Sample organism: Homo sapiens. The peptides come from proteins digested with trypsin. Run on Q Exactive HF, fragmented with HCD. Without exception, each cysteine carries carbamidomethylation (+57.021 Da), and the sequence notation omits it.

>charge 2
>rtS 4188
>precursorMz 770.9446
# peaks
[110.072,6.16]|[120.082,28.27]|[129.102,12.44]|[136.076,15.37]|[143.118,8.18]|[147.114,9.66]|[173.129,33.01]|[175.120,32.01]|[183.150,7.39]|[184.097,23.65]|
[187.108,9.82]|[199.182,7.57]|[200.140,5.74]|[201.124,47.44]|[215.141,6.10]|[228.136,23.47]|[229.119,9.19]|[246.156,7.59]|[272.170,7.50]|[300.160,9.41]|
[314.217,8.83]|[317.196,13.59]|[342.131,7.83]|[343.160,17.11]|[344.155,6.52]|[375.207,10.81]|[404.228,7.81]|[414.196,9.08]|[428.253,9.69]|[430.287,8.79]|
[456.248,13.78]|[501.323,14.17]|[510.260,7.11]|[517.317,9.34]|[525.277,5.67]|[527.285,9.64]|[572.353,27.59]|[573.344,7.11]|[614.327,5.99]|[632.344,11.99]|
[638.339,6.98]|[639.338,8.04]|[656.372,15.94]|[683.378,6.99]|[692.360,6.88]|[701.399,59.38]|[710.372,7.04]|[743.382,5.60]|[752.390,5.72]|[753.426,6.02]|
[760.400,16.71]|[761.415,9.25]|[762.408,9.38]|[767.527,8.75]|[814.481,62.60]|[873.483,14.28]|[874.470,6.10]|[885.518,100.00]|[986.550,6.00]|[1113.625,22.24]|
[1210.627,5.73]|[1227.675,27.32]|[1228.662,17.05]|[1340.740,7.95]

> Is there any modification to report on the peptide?
Yes, the peptide carries succinylation on K5.

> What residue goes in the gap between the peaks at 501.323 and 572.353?
The interval measures 71.030 and matches alanine (A), residue mass 71.037.

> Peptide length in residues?
It contains 14 residues.

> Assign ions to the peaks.
y1 +R at 175.120; y2 +A at 246.156; y3 +A at 317.196; y5 +AL at 501.323; y6 +A at 572.353; y7 +E at 701.399; y8 +I at 814.481; y9 +A at 885.518; y10 +K[+100.0160] at 1113.625; y11 +N at 1227.675; y12 +L at 1340.740; b2 +SL at 201.124; b4 +LN at 428.253; b5 +K[+100.0160] at 656.372; y7-H2O at 683.378; y11-NH3 at 1210.627; b5-NH3 at 639.338; b6-NH3 at 710.372; a2 at 173.129; internal LN-CO at 200.140; internal LN at 228.136; internal NK[+100.0160] at 343.160; internal LNK[+100.0160] at 456.248; internal LNK[+100.0160]A at 527.285

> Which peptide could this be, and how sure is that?
SLLNK[+100.0160]AIEAALAAR, probability 0.90

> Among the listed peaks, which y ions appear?
y1, y2, y3, y5, y6, y7, y8, y9, y10, y11 and y12.

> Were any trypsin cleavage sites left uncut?
None.

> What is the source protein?
Delta-1-pyrroline-5-carboxylate dehydrogenase, mitochondrial (ALDH4A1, P30038), residues 100 to 113.